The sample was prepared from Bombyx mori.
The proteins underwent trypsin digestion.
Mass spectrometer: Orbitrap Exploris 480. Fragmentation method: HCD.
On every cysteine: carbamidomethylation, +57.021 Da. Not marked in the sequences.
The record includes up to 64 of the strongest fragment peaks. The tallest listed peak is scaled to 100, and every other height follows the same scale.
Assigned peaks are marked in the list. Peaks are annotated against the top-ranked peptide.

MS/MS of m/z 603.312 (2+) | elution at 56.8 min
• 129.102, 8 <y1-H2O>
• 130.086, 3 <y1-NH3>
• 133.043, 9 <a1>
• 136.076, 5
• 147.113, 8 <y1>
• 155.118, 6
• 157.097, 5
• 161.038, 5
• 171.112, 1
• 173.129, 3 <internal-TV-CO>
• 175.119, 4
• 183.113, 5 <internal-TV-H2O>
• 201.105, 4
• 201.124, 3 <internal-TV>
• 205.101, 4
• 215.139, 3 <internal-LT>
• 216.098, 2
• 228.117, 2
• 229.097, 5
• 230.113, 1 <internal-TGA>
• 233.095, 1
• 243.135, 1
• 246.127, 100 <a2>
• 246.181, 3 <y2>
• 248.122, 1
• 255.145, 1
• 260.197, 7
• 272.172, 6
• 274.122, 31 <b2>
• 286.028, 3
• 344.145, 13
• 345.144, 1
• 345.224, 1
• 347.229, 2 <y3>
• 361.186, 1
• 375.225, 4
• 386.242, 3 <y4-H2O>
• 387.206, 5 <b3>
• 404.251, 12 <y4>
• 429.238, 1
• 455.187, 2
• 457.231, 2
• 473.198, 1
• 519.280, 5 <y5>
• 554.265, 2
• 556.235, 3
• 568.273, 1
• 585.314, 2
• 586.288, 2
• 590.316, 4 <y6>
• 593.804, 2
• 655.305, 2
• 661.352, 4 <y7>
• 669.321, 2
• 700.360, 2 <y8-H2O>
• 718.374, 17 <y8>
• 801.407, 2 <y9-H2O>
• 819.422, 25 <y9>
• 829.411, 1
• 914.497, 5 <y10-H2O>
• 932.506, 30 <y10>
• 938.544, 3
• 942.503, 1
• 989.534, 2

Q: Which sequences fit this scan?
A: CILTGAADGTVK [0.99]

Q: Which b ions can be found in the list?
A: b2 and b3.

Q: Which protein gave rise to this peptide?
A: Gem-associated protein 5 (A0A8R2DLY2), residues 81 to 92.